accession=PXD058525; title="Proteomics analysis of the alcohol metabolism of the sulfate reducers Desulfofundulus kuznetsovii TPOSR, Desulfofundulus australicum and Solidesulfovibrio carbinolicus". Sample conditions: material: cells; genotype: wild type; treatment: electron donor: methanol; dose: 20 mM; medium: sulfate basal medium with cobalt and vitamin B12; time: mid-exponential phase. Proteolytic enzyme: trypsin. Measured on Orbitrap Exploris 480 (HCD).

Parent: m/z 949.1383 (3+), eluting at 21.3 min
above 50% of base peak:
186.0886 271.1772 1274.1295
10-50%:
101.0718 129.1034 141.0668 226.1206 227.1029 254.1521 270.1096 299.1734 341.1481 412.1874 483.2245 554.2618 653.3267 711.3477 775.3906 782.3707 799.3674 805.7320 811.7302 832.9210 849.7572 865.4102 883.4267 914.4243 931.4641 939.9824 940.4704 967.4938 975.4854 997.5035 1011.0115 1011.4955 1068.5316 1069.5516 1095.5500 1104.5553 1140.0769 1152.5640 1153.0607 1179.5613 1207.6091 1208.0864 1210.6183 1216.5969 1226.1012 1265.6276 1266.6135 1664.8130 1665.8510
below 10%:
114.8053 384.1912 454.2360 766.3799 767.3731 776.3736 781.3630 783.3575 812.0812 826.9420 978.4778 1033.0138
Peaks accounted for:
- 914.4243: y8
- 1210.6183: y11 +PAK
- 1664.8130: y16
- 832.9210: y16++
- 883.4267: y17++ +T
- 997.5035: y19++ +VE
- 1033.0138: y20++ +A
- 1068.5316: y21++ +A
- 1274.1295: y26++
- 186.0886: b3 +GGA
- 299.1734: b4 +L
- 226.1206: y2-H2O
- 227.1029: y2-NH3
- 799.3674: y7-H2O
- 1095.5500: y10-H2O
- 711.3477: y14-H2O++
- 775.3906: y15-H2O++
- 1216.5969: y25-H2O++
- 1265.6276: y26-NH3++
- 271.1772: a4
- 270.1096: int. PGD
- 341.1481: int. PGDA
- 384.1912: int. PQAS
- 412.1874: int. PGDAA
- 483.2245: int. PGDAAA
- 101.0718: Q immonium
Match: GGALPGDAAAAVETPQASAPAKPDSQDKQP 0.90
Monoisotopic mass: 2844.3890 Da
Share of listed intensity explained: 53%
Cleavages seen: 9 of 29
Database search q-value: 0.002
Residues whose order the peaks leave open: G1-A3, P5-A9, V12-E13, P15-A19, P20-K22, P23-P30